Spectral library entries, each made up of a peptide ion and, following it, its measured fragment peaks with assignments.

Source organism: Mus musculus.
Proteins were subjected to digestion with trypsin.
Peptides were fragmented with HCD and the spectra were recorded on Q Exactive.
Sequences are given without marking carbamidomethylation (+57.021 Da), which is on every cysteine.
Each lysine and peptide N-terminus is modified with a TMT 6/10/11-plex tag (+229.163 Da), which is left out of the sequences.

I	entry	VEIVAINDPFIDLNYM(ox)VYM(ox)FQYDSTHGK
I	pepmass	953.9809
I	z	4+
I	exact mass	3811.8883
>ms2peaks
(110.0717, 6) <imm. H>;
(120.0811, 27) <imm. F>;
(136.0759, 19) <imm. Y>;
(157.1337, 10) <AI-28 internal>;
(185.0922, 6) <DP-28 internal>;
(185.1285, 8) <AI internal>;
(196.0606, 11);
(201.1235, 9) <ID-28 internal>;
(213.0872, 6) <DP internal>;
(217.1337, 56) <PF-28 internal>;
(219.1158, 5);
(228.1345, 9) <IN internal>;
(229.1185, 7) <ID internal>;
(230.0811, 22);
(230.1703, 29) <intact tag>;
(233.1649, 5);
(245.1286, 41) <PF internal>;
(247.1085, 6);
(278.1134, 6) <NY internal>;
(285.6817, 9) <y3^2>;
(301.2437, 7) <a1>;
(310.1033, 5);
(311.1059, 13) <YM(ox) internal>;
(326.1353, 6);
(327.1299, 5) <NDP internal>;
(329.2388, 12) <b1>;
(335.7212, 5);
(343.1615, 16) <IND internal>;
(346.1764, 6) <y7^3>;
(358.2120, 6) <PFI internal>;
(360.1556, 10) <DPF internal>;
(361.1511, 5);
(371.2390, 8);
(376.1872, 5) <FID internal>;
(376.2758, 20) <y1>;
(410.1748, 7) <YM(ox)V internal>;
(414.1985, 6) <AIND internal>;
(423.8128, 5);
(424.3137, 5);
(427.7809, 9);
(433.2975, 47) <y2>;
(458.2816, 45) <b2>;
(473.2395, 32) <DPFI internal>;
(481.3261, 5);
(542.3165, 8);
(543.3706, 8) <a3>;
(570.3562, 25) <y3>;
(571.3652, 62) <b3>;
(590.8430, 12);
(656.3284, 6) <y9^2>;
(670.4340, 82) <b4>;
(729.4362, 6);
(741.4710, 100) <b5>;
(758.4361, 17) <y5>;
(779.3784, 6);
(811.8818, 6);
(854.5552, 27) <b6>;
(873.4632, 16) <y6>;
(968.5988, 12) <b7>;
(971.5598, 5);
(1036.5256, 13) <y7>;
(1066.6001, 5) <b8-17>;
(1083.6249, 36) <b8>;
(1311.6493, 5) <y9>
Match probability: 0.99